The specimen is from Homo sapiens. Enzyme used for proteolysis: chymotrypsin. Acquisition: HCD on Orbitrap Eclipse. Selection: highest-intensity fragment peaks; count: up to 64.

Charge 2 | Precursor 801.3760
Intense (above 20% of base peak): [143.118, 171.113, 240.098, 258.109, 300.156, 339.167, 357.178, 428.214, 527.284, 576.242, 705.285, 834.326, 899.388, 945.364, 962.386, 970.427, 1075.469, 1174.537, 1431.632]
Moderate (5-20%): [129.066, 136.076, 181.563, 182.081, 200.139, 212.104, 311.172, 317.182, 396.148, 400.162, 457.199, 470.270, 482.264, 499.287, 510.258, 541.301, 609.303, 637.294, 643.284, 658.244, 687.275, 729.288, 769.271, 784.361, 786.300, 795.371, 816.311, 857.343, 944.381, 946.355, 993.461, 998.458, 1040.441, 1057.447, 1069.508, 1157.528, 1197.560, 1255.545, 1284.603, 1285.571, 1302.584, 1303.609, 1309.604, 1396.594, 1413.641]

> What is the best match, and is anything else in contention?
AVEQVLQEEHFDAS 0.99

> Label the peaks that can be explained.
576.242 y5 | 705.285 y6 | 834.326 y7 | 962.386 y8 | 1075.469 y9 | 1174.537 y10 | 1431.632 y12 | 171.113 b2 | 300.156 b3 | 428.214 b4 | 527.284 b5 | 687.275 y6-H2O | 816.311 y7-H2O | 944.381 y8-H2O | 945.364 y8-NH3 | 1285.571 y11-NH3 | 643.284 y11-NH3++ | 510.258 b5-NH3 | 143.118 a2 | 499.287 a5 | 240.098 internal EQ-H2O | 258.109 internal EQ | 339.167 internal VEQ-H2O | 357.178 internal VEQ | 400.162 internal HFD

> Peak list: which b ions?
b2, b3, b4 and b5.

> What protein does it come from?
Acylamino-acid-releasing enzyme (APEH, P13798), residues 566 to 579.